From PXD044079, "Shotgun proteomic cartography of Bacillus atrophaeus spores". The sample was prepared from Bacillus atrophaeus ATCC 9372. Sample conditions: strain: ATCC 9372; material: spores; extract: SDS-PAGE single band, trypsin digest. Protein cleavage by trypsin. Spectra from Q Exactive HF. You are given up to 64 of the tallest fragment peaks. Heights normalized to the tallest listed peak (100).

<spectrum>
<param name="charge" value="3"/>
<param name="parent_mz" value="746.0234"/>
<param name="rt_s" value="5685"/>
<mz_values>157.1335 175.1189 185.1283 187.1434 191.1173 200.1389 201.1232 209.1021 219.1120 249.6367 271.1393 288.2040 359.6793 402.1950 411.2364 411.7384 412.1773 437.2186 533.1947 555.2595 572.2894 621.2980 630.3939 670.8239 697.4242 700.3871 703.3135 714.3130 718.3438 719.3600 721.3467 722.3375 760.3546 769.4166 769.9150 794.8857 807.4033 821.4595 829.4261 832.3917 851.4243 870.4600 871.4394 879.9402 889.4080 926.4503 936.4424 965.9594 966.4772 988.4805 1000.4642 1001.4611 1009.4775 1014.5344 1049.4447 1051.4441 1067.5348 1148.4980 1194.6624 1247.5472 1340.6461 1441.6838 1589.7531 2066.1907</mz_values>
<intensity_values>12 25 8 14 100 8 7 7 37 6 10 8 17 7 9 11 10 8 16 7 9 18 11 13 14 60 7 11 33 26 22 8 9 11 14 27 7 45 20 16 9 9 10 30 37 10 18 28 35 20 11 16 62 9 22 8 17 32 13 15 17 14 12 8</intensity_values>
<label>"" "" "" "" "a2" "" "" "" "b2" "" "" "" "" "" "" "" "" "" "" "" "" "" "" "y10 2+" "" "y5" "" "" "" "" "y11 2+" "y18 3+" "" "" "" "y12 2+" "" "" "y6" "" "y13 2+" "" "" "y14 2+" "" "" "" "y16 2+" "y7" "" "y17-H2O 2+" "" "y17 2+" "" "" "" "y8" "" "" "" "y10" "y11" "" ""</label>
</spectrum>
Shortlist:
1. AFSGDGLFTSWTHEPNWRK - confident
PTMs: none
Molecular formula: C103H142N28O29
Calculated mass: 2235.0498 Da
Intensity explained: 44%
Bonds covered: 12 of 18
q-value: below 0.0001
Protein: Bifunctional cytochrome P450/NADPH--P450 reductase (BATR1942_01195, A0ABN3Z921)
Location: 82-100
Protein's organism: Bacillus atrophaeus
Order not shown by the fragments: G4-D5, S10-W11, P15-K19
Further peaks fit a co-eluting peptide: DFTTQHDFGVVVGNPPYGER (3+, m/z 745.69): y1 175.1189, y5 621.2980, y6 718.3438, y7 832.3917, y8 889.4080, y9 988.4805, b10 1148.4980